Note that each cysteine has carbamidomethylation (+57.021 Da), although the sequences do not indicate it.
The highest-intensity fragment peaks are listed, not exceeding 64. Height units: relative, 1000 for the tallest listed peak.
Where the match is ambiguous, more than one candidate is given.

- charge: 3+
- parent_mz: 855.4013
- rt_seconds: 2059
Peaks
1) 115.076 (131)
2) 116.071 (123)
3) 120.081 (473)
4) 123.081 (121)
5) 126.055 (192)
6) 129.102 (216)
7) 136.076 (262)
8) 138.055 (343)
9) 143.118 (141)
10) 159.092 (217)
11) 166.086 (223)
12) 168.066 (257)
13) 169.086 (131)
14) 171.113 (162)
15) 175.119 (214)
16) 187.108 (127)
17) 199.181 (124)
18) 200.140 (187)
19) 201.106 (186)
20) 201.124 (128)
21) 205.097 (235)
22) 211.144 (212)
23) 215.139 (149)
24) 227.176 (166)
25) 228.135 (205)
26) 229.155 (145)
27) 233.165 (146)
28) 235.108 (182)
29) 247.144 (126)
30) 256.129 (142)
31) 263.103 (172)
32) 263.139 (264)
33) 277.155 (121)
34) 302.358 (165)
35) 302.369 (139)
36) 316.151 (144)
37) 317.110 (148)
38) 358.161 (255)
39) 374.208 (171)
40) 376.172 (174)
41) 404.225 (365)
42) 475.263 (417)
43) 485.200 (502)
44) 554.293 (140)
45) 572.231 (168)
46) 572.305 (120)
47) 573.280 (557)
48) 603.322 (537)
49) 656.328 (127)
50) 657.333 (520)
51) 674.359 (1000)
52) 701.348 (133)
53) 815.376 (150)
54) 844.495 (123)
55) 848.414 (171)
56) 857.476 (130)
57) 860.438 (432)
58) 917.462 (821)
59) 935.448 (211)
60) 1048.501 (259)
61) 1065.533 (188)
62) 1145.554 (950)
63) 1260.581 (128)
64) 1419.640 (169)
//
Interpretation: ESNKLEFSPASNDPMGWAQAGTAR [favoured, 65%]; or ESNKIEFSPASNDPMGWAQAGTAR [outside chance, 35%]
I/L variants: identical fragment masses.
Measured neutral mass: 2563.182 Da
Assignments, assuming the first: [(175.119, "y1+"), (404.225, "y4+"), (475.263, "y5+"), (603.322, "y6+"), (674.359, "y7+"), (860.438, "y8+"), (917.462, "y9+"), (1048.501, "y10+"), (1145.554, "y11+"), (573.280, "y11++"), (1260.581, "y12+"), (815.376, "y16++"), (572.305, "b5+"), (701.348, "b6+"), (848.414, "b7+"), (935.448, "b8+"), (1419.640, "b13+"), (657.333, "y7-NH3+"), (554.293, "b5-H2O+"), (235.108, "int. FS"), (256.129, "int. SPA"), (317.110, "int. SND"), (485.200, "int. PASND"), (120.081, "immonium F"), (159.092, "immonium W")]

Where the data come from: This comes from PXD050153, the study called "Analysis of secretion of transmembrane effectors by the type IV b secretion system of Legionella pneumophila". The sample analysed here came from Legionella pneumophila. Protein cleavage by trypsin. Fragmentation: HCD; instrument: Q Exactive.